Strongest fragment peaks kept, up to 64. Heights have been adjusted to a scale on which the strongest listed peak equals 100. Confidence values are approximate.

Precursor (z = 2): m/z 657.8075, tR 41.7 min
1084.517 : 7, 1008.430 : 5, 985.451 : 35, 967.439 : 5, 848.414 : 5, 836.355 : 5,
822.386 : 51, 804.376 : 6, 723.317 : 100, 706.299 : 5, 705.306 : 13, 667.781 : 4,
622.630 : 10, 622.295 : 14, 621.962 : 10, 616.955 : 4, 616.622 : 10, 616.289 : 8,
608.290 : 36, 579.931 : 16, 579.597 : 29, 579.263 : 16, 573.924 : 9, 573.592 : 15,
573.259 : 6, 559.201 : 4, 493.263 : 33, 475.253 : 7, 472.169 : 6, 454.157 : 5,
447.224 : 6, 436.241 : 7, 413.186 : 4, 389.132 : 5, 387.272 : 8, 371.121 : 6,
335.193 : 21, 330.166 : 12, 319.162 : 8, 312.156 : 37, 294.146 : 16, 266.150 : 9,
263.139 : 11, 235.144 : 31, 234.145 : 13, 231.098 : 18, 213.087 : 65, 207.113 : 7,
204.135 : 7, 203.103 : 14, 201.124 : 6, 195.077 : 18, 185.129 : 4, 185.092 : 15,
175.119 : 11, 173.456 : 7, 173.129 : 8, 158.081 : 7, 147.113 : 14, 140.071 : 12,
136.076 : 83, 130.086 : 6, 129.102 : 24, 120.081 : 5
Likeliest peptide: ETVYVN[+0.9840]DGTTSK
ID confidence: very strong, 99%
Calculated mass: 1313.5987 Da; Explained intensity: 66%; Backbone bonds with an ion: 10 of 11; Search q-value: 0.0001; From protein: MORN repeat protein (HMPREF0397_0957, D5RCM2); Taxon: Fusobacterium nucleatum; Neutral mass: 1313.600 Da
Marked peaks: 723.317 (y7); 136.076 (immonium Y); 213.087 (b2-H2O); 822.386 (y8); 312.156 (b3-H2O); 608.290 (y6); 985.451 (y9); 493.263 (y5); 235.144 (int. VY-CO); 129.102 (y1-H2O); 335.193 (y3); 231.098 (b2); 203.103 (a2); 147.113 (y1); 234.145 (y2); 705.306 (y7-H2O); 330.166 (b3); 263.139 (int. VY); 173.129 (int. TV-CO); 475.253 (y5-H2O); 1084.517 (y10); 436.241 (y4); 804.376 (y8-H2O); 201.124 (int. TV); 130.086 (y1-NH3); 389.132 (int. N[+0.9840]DGT); 967.439 (y9-H2O)

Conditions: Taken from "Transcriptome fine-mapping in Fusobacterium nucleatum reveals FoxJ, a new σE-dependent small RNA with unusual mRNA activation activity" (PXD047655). Source species: Fusobacterium nucleatum subsp. nucleatum ATCC 23726. The sample: strain: ATCC 23726; material: cells; genome: NZ_CP028109.1. Protease used: trypsin. Precursors were fragmented using HCD; instrument: Orbitrap Fusion.